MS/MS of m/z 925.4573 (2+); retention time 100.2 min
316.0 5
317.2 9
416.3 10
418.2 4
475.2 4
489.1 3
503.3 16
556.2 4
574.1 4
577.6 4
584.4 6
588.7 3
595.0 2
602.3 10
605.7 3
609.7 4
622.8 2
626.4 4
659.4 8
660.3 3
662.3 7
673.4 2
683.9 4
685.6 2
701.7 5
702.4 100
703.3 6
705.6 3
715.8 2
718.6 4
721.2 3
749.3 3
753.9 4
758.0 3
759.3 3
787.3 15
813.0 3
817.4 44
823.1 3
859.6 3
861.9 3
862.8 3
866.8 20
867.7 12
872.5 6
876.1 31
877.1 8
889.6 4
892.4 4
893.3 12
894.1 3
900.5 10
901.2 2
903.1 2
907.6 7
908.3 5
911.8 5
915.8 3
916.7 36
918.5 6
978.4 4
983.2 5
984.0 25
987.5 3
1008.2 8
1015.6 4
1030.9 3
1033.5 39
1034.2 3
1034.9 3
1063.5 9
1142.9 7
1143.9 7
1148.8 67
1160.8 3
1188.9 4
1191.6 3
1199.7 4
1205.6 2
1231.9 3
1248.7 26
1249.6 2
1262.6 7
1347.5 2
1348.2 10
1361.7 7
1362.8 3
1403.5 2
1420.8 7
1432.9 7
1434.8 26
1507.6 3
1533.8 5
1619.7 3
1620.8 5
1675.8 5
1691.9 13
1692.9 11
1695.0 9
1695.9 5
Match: (tmt)-SVSVGQMDDGGVAWGR [firm]
PTMs: a TMT 6/10/11-plex tag on the N-terminus; Elemental formula: C75[13C]4H125N22[15N]O26S; Monoisotopic mass: 1848.8991 Da; Mass error: +0.5 ppm; Intensity explained: 57%; Backbone bonds with an ion: 14 of 15; Protein's organism: Paratrimastix pyriformis; Observed mass: 1848.900 Da; Peptide ends: one end was not made by the enzyme; Order not fixed by the main ion series: W14-G15
Fragment ions:
317.2 b1
416.3 b2
418.2 y3
489.1 y4
503.3 b3
584.4 b4-H2O
602.3 b4
659.4 b5
660.3 b5 isotope
702.4 y7
703.3 y7 isotope
787.3 b6
817.4 y8
900.5 b7-H2O
916.7 parent-H2O 2+
918.5 b7
1015.6 b8-H2O
1033.5 b8
1063.5 y10
1148.8 b9
1191.6 y11
1205.6 b10
1248.7 y12
1249.6 y12 isotope
1262.6 b11
1347.5 y13
1361.7 b12
1362.8 b12 isotope
1434.8 y14
1533.8 y15
1675.8 b15

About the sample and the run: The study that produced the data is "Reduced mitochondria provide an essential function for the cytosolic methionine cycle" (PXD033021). organism=Paratrimastix pyriformis. Experimental condition: material: cells; tmt channels: differential centrifugation subcellular fractions (LOPIT). The protein sample was treated with trypsin for digestion. Note that the data were acquired on Orbitrap Fusion with CID fragmentation. The fragment scans are low resolution (about ±0.5 m/z).